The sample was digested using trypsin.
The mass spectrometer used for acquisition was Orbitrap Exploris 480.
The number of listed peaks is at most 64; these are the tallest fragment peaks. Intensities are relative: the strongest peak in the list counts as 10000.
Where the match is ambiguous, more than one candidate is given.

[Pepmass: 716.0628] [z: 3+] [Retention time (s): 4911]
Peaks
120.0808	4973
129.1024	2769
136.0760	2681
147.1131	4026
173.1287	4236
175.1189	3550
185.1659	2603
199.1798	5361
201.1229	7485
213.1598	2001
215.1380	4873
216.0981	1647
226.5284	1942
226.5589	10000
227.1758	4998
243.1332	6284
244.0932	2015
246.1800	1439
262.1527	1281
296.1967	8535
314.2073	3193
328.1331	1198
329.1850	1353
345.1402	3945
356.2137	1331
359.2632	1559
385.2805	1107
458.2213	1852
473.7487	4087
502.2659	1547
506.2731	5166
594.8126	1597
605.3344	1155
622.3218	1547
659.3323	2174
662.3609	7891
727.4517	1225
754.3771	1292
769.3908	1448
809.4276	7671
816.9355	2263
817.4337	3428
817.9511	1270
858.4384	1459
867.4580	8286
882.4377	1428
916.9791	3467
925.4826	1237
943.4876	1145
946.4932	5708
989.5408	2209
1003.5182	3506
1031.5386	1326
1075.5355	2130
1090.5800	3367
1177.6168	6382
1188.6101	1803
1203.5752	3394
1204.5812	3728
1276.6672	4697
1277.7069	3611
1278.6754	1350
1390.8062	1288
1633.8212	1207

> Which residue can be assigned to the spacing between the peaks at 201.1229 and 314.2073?
That is a gap of 113.0844, so it matches leucine or isoleucine (L/I) (residue mass 113.0841).

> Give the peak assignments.
imm. F: 120.0808
y1-H2O+: 129.1024
y1+: 147.1131
a2+: 173.1287
b2+: 201.1229
int(TGG): 216.0981
int(GGE): 244.0932
y2+: 246.1800
b3-H2O+: 296.1967
b3+: 314.2073
int(TGGE): 345.1402
y3+: 359.2632
y6+: 727.4517
y15++: 816.9355
y15++ M+1: 817.4337
y16-H2O++: 858.4384
y16++: 867.4580
y17++: 916.9791
y8+: 989.5408
y9+: 1090.5800
y10+: 1177.6168
y11+: 1276.6672

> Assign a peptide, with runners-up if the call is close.
LSLVTGGEIVSTFDRPDLVK
Chance of being right: 0.99
Close rivals: none found